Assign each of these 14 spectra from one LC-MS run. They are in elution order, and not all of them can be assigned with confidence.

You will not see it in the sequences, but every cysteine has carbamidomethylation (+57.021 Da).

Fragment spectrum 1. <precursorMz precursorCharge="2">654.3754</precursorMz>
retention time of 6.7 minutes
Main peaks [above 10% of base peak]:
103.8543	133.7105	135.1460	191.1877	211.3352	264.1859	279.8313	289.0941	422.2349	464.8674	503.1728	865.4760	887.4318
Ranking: {"LSNKPEKGHVAK": "60%"}
Interpreted peaks: y8 865.4760

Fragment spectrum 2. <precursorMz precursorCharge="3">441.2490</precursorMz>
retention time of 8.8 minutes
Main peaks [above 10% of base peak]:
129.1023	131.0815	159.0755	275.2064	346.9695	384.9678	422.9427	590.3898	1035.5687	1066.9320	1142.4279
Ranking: {"SATKDQTTTIKK": "90%"}
Theoretical neutral mass: 1320.7249 Da
Precursor error: +0.2 ppm
Cleavages seen: 3 of 11
Protein: Large ribosomal subunit assembly factor BipA (bipA, A0ABM5LW21)
Interpreted peaks: y2 275.2064; y5 590.3898; b2 159.0755; y1-H2O 129.1023; a2 131.0815

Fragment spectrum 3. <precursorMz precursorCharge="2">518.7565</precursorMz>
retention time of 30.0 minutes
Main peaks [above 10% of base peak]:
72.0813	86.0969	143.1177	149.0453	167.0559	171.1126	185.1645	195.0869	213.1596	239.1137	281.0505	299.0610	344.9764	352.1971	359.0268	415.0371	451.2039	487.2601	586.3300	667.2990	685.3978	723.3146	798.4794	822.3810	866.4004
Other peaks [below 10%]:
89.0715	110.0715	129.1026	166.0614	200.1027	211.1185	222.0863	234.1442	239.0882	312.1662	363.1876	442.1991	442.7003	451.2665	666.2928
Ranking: {"AVAQFGNSDK": "60%"}
Interpreted peaks: y6 667.2990; y8 866.4004; b2 171.1126; y1-H2O 129.1026; b4-H2O 352.1971; a2 143.1177; immonium V 72.0813
Probable co-eluting peptide: VLVGSTDESK (2+), giving b2 213.1596; y2 234.1442; y3 363.1876; y6 666.2928; y7 723.3146; y8 822.3810

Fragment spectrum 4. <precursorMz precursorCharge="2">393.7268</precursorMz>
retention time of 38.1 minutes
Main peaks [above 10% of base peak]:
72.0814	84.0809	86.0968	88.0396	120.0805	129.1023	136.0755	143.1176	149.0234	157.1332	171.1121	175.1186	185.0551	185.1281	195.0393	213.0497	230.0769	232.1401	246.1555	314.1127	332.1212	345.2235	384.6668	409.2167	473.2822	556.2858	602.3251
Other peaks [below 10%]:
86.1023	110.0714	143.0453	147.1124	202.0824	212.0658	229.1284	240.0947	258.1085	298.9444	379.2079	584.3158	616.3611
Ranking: {"ALEQLGR": "98%"}
Theoretical neutral mass: 785.4396 Da
Precursor error: -0.6 ppm
Cleavages seen: 5 of 6
Protein: Diadenylate cyclase (dacA, A0ABN3ZLC7)
Interpreted peaks: y1 175.1186; y2 232.1401; y3 345.2235; y4 473.2822; y5 602.3251; b2 185.1281; y5-H2O 584.3158; a2 157.1332; immonium L/I 86.0968

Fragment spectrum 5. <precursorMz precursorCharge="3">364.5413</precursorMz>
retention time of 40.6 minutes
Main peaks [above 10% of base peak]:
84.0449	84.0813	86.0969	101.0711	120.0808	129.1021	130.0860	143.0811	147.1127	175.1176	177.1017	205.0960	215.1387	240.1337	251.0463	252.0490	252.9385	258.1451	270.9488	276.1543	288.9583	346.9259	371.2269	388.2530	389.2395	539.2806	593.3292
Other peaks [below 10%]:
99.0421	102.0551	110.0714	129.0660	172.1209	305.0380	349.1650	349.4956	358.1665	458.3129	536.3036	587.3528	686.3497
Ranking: {"KEIQGFIEK": "99%"}
Theoretical neutral mass: 1090.6023 Da
Precursor error: -0.2 ppm
Cleavages seen: 7 of 8
Protein: Germination protease (gpr, A0ABM5LZ34)
Interpreted peaks: y1 147.1127; y2 276.1543; y3 389.2395; y4 536.3036; y5 593.3292; b2 258.1451; b3 371.2269; y1-H2O 129.1021; y1-NH3 130.0860; b2-H2O 240.1337; b5-NH3 539.2806; b6-NH3 686.3497; int GF-CO 177.1017; int GF 205.0960; immonium E-H2O 84.0449; immonium K-NH3 84.0813; immonium L/I 86.0969; immonium Q 101.0711; immonium E 102.0551; immonium F 120.0808

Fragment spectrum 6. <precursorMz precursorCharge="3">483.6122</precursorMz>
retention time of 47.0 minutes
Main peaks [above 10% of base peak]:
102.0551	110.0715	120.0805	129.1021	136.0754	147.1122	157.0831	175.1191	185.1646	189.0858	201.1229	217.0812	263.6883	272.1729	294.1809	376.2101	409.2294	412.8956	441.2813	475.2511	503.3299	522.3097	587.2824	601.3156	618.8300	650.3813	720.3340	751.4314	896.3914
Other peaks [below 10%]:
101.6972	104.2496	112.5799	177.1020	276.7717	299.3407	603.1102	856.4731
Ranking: {"LVKDLETGALHPR": "99%"}
Theoretical neutral mass: 1447.8147 Da
Precursor error: +0.0 ppm
Cleavages seen: 8 of 12
Protein: Tyrosine--tRNA ligase (tyrS, A0ABM5M2F1)
Interpreted peaks: y1 175.1191; y2 272.1729; y3 409.2294; y4 522.3097; y6 650.3813; y7 751.4314; y7++ 376.2101; y11++ 618.8300; y11+++ 412.8956; b8 856.4731; a2 185.1646; immonium E 102.0551; immonium H 110.0715

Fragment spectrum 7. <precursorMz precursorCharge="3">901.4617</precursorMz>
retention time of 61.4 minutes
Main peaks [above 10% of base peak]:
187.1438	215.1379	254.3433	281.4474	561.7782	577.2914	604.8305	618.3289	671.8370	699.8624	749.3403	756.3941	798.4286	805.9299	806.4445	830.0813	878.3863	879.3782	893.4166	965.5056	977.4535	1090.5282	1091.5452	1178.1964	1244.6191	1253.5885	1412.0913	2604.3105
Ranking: {"LTPAGSRNPAKNELYLVEGDSAGGSAK": "90%"}
Theoretical neutral mass: 2701.3671 Da
Precursor error: -1.4 ppm
Cleavages seen: 8 of 26
Protein: DNA topoisomerase 4 subunit B (parE, A0ABM5LWY9)
Interpreted peaks: y7 577.2914; y9 749.3403; y10 878.3863; y11 977.4535; y12 1090.5282; y13 1253.5885; y25++ 1244.6191; y25+++ 830.0813; b2 215.1379; b10 965.5056; a2 187.1438

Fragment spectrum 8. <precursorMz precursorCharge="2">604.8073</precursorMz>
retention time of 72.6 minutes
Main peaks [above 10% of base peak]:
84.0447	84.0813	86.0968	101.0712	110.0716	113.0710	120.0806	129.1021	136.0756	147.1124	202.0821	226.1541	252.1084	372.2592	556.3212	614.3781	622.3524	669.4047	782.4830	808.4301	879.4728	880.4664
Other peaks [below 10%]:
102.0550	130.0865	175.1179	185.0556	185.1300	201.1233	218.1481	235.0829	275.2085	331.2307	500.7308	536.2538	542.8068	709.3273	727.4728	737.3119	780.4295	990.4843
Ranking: {"SNQAWYQLAK": "99%"}
Theoretical neutral mass: 1207.5986 Da
Precursor error: +1.2 ppm
Cleavages seen: 7 of 9
Protein: FAD dependent oxidoreductase (BATR1942_02395, A0ABM5LUB5)
Interpreted peaks: y1 147.1124; y2 218.1481; y3 331.2307; y5 622.3524; y6 808.4301; y7 879.4728; b2 202.0821; y1-H2O 129.1021; y1-NH3 130.0865; y2-NH3 201.1233; y8-NH3 990.4843; b2-NH3 185.0556; immonium Q-NH3 84.0447; immonium K-NH3 84.0813; immonium L/I 86.0968; immonium Q 101.0712; immonium Y 136.0756

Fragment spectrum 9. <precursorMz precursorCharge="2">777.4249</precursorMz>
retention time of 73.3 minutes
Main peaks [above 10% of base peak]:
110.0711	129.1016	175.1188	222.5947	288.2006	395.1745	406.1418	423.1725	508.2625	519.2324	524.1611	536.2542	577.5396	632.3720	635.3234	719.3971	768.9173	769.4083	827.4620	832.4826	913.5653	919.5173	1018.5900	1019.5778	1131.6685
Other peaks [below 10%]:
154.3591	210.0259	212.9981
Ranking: {"NGGGHIVSISSLGSIR": "99%"}
Theoretical neutral mass: 1552.8322 Da
Precursor error: +2.0 ppm
Cleavages seen: 8 of 15
Protein: Enoyl-(Acyl carrier protein) reductase (BATR1942_01895, A0ABN3Z9M9)
Interpreted peaks: y1 175.1188; y2 288.2006; y6 632.3720; y7 719.3971; y8 832.4826; y9 919.5173; y10 1018.5900; y11 1131.6685; b5 423.1725; b6 536.2542; b7 635.3234; b5-NH3 406.1418; b6-NH3 519.2324; a5 395.1745; a6 508.2625; prec-NH3++ 768.9173; immonium H 110.0711

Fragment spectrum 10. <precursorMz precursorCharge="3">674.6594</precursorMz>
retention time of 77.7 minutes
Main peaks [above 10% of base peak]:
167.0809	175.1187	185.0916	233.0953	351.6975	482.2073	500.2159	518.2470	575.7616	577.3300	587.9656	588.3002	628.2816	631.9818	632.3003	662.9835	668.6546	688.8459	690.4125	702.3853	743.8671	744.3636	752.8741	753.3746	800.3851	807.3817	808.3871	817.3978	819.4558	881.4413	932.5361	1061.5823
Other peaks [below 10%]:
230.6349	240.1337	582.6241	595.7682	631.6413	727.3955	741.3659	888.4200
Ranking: {"EMKEQLLDSMDLERER": "99%"}
Theoretical neutral mass: 2020.9558 Da
Precursor error: +0.3 ppm
Cleavages seen: 11 of 15
Protein: Elongation factor 4 (lepA, A0ABM5LZF6)
Interpreted peaks: y1 175.1187; y3++ 230.6349; y5 702.3853; y5++ 351.6975; y8++ 518.2470; y9++ 575.7616; y10++ 632.3003; y11++ 688.8459; y12++ 752.8741; y13++ 817.3978; y14++ 881.4413; y14+++ 587.9656; y15+++ 631.6413; y6-NH3 800.3851; y12-H2O++ 743.8671; y12-NH3++ 744.3636; y13-H2O++ 808.3871; b4-H2O 500.2159; b6-H2O 741.3659; a2 233.0953; prec-H2O+++ 668.6546; y14+++ iso1 588.3002; y12++ iso1 753.3746

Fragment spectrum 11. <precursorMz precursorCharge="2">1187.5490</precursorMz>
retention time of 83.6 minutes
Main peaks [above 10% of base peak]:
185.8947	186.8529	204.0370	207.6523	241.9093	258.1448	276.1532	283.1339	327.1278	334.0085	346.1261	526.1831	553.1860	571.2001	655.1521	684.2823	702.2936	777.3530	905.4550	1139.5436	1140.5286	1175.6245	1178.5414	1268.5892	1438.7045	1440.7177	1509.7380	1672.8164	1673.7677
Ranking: {"ENTEDIYAGIEYAKGSEEVEK": "90%"}
Theoretical neutral mass: 2373.0860 Da
Precursor error: -1.1 ppm
Cleavages seen: 8 of 20
Protein: Isocitrate dehydrogenase [NADP] (BATR1942_12350, A0ABM5M049)
Interpreted peaks: y2 276.1532; y7 777.3530; y8 905.4550; y10 1139.5436; y11 1268.5892; y13 1438.7045; y14 1509.7380; y15 1672.8164; b6 702.2936; y2-H2O 258.1448; b3-H2O 327.1278; b5-H2O 571.2001; b6-H2O 684.2823; prec-H2O++ 1178.5414; int TED 346.1261

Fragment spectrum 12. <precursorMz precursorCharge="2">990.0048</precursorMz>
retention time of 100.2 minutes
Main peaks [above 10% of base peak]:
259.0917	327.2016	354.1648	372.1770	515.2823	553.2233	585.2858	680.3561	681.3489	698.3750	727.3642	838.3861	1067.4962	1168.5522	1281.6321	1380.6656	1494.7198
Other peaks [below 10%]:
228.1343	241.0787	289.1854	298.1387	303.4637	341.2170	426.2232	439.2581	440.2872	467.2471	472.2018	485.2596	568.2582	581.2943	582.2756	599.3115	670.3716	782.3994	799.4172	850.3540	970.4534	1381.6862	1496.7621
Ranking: {"EELINVITPDQPDPEAAK": "99%"}
Theoretical neutral mass: 1977.9895 Da
Precursor error: +2.8 ppm
Cleavages seen: 11 of 17
Protein: CotJC protein (BATR1942_10415, A0ABM5LYM1)
Interpreted peaks: y3 289.1854; y5 515.2823; y7 727.3642; y9 970.4534; y10 1067.4962; y11 1168.5522; y12 1281.6321; y14 1494.7198; b2 259.0917; b3 372.1770; b4 485.2596; b5 599.3115; b6 698.3750; y8-NH3 838.3861; b2-H2O 241.0787; b3-H2O 354.1648; b4-H2O 467.2471; b5-H2O 581.2943; b5-NH3 582.2756; b6-H2O 680.3561; b6-NH3 681.3489; int IN 228.1343; int PEA 298.1387; int INV 327.2016; int LIN 341.2170; int LINV 440.2872; int PDQPD 553.2233

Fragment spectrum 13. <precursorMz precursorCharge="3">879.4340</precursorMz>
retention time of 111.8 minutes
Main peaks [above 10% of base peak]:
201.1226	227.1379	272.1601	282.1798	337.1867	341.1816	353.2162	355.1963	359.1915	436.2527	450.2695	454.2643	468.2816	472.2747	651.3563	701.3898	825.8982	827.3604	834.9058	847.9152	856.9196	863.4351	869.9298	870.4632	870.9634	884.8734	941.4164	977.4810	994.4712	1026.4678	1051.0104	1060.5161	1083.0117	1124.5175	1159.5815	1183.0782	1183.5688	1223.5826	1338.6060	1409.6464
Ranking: {"TAVSLLGLLDDEADVM(+15.99)NPDANYRK": "98%"}
Theoretical neutral mass: 2635.2799 Da
Precursor error: +0.1 ppm
Cleavages seen: 14 of 23
Protein: Citrate synthase (BATR1942_12355, A0ABM5LZZ4)
Interpreted peaks: y5 651.3563; y7 863.4351; y8 977.4810; y9 1124.5175; y10 1223.5826; y11 1338.6060; y12 1409.6464; y14++ 827.3604; y15++ 884.8734; y16++ 941.4164; y18++ 1026.4678; y19++ 1083.0117; y21++ 1183.0782; b3 272.1601; b4 359.1915; b5 472.2747; y9-CH4SO 1060.5161; y10-CH4SO 1159.5815; y18-CH4SO++ 994.4712; y19-CH4SO++ 1051.0104; b4-H2O 341.1816; b5-H2O 454.2643; int SL 201.1226

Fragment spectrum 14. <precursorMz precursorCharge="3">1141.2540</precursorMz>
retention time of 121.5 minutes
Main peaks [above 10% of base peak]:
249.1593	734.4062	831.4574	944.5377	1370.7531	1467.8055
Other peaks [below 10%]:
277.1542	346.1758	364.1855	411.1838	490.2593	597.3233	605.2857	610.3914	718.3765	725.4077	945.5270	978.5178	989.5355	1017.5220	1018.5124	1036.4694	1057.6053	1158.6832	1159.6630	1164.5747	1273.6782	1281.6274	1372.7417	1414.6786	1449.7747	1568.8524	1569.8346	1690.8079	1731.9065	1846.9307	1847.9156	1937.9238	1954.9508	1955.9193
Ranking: {"YLSYFYEKPASLLDYTPPDTLLLLDEVSR": "99%"}
Theoretical neutral mass: 3420.7381 Da
Precursor error: +0.6 ppm
Cleavages seen: 15 of 28
Protein: Transcription-repair-coupling factor (mfd, A0ABN3ZH94)
Interpreted peaks: y4 490.2593; y5 605.2857; y6 718.3765; y7 831.4574; y8 944.5377; y9 1057.6053; y10 1158.6832; y11 1273.6782; y12 1370.7531; y13 1467.8055; y13++ 734.4062; y14 1568.8524; y15 1731.9065; y16 1846.9307; b2 277.1542; b3 364.1855; b14 1690.8079; b16 1954.9508; y13-H2O 1449.7747; y13-H2O++ 725.4077; b3-H2O 346.1758; b16-NH3 1937.9238; a2 249.1593; int TPPD 411.1838; int PASLLD 597.3233

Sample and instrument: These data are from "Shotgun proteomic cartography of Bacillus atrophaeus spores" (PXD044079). Sample from Bacillus atrophaeus ATCC 9372. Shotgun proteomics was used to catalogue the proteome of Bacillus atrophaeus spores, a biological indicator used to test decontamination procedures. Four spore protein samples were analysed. Sample conditions: strain: ATCC 9372; material: spores; extract: SDS-PAGE single band, trypsin digest. Proteins were cut into peptides with trypsin. Spectra from Q Exactive HF.